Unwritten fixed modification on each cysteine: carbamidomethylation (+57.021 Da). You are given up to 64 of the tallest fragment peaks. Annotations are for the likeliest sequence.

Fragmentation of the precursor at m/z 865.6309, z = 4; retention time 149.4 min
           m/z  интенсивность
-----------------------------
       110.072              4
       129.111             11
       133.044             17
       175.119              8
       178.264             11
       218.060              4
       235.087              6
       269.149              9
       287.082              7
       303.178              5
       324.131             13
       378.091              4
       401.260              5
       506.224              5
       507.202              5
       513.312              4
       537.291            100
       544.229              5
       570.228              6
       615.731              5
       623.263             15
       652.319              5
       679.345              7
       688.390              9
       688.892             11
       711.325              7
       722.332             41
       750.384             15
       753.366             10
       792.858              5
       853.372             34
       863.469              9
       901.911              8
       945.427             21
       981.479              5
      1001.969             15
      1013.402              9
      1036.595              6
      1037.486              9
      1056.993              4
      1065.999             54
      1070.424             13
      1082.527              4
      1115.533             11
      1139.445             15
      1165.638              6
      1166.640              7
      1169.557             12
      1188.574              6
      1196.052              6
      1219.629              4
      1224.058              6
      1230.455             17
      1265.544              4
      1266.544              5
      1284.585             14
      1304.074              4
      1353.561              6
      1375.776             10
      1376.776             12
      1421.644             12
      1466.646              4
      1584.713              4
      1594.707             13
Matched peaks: 175.119 [y1 +R], 303.178 [y2 +Q], 537.291 [y4 +PH], 269.149 [y4++], 652.319 [y5 +D], 753.366 [y6 +T], 981.479 [y8 +DI], 1082.527 [y9 +T], 1169.557 [y10 +S], 1284.585 [y11 +D], 1421.644 [y12 +H], 711.325 [y12++], 1584.713 [y13 +Y], 792.858 [y13++], 901.911 [y15++ +AF], 945.427 [y16++ +S], 1001.969 [y17++ +L], 1037.486 [y18++ +A], 1065.999 [y19++ +G], 1115.533 [y20++ +V], 1224.058 [y22++ +GC], 1304.074 [y23++ +C], 324.131 [b3 +DAH], 623.263 [b6 +PMA], 722.332 [b7 +V], 853.372 [b8 +M], 1013.402 [b9 +C], 507.202 [b9++], 1070.424 [b10 +G], 1230.455 [b11 +C], 615.731 [b11++], 1056.993 [y19-H2O++], 218.060 [int CG], 378.091 [int CGC], 110.072 [Imm-H], 133.044 [Imm-C(cam)]
First choice: DAHPMAVMCGCVGALSAFYHDSTDITDPHQR [0.99]
Modifications: only the fixed ones; Formula: C145H219N43O48S4; Calculated mass: 3458.4901 Da; Precursor error: +1.3 ppm; Cleavages seen: 23 of 30; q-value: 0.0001; Protein's organism: Rhizobium etli; Residues the ladder does not order: D1-H3, P4-A6, A17-F18, D24-I25, P28-H29

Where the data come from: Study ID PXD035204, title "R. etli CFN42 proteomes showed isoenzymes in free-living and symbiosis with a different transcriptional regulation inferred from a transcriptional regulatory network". Species: Rhizobium etli CFN 42. Sample details: strain: CFN42; material: free-living cells; setting: free-living culture; time: 6 h growth; medium: minimal medium with ammonium chloride and succinate. The protein sample was treated with trypsin for digestion. The mass spectrometer used was LTQ, with HCD as the fragmentation method.